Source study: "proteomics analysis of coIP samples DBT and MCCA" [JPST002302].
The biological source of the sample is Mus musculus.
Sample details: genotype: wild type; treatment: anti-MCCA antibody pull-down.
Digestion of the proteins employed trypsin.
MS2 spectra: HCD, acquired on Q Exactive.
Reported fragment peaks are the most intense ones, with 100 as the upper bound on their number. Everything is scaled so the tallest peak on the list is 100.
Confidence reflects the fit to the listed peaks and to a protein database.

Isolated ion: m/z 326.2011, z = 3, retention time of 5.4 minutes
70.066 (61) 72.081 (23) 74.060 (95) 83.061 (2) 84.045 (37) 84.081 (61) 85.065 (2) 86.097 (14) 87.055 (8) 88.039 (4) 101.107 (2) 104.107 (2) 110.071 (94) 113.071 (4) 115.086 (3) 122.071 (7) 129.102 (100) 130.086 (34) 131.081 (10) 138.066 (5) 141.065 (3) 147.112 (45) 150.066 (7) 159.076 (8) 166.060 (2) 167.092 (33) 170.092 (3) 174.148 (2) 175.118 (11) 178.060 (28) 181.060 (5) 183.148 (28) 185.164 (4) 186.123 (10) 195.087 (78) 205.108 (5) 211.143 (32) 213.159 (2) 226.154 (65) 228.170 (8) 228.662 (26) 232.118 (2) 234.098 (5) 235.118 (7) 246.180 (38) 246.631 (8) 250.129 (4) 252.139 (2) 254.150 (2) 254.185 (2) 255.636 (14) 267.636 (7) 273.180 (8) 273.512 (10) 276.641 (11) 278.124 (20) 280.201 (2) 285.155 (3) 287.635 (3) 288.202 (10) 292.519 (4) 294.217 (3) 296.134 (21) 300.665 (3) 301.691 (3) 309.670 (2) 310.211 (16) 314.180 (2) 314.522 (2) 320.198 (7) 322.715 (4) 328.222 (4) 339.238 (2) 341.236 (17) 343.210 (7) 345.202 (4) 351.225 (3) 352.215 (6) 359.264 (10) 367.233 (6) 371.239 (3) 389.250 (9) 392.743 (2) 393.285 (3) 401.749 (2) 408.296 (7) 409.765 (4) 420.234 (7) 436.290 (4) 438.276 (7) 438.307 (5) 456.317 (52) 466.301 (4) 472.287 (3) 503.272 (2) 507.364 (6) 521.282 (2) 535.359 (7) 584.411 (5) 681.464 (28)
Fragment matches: 70.066: Imm-P, 72.081: Imm-V, 74.060: y1++, 84.081: Imm-K-NH3, 86.097: Imm-L/I, 101.107: Imm-K, 110.071: Imm-H, 129.102: y1-H2O+, 130.086: y1-NH3+, 131.081: a2+, 141.065: b2-H2O+, 147.112: y1+, 159.076: b2+, 167.092: int GH-CO, 183.148: int PI-CO, 185.164: int IV-CO, 195.087: int GH, 211.143: int PI, 213.159: int IV, 226.154: int PK, 228.170: y2-H2O+, 228.662: y4++, 235.118: int HP, 246.180: y2+, 252.139: b5-H2O++, 273.512: y7+++, 278.124: b3-H2O+, 292.519: y8+++, 296.134: b3+, 300.665: b6-H2O++, 309.670: b6++, 310.211: int PIV, 320.198: parent-H2O+++, 339.238: int KPI, 341.236: y6++, 359.264: y3+, 409.765: y7++, 420.234: int GHPK, 436.290: int PKPI, 438.276: y8++, 438.307: y4-H2O+, 456.317: y4+, 503.272: b5-H2O+, 521.282: b5+, 535.359: int PKPIV, 584.411: y5+, 681.464: y6+
Interpretation: TGHPKPIVK
Confidence in the match: firm
Mods: none; Molecular formula: C45H77N13O11; Error: -5.2 ppm; Explained intensity: 78%; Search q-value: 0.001; Taxon: Mus musculus; Observed mass: 975.581 Da; Residues the ladder does not order: none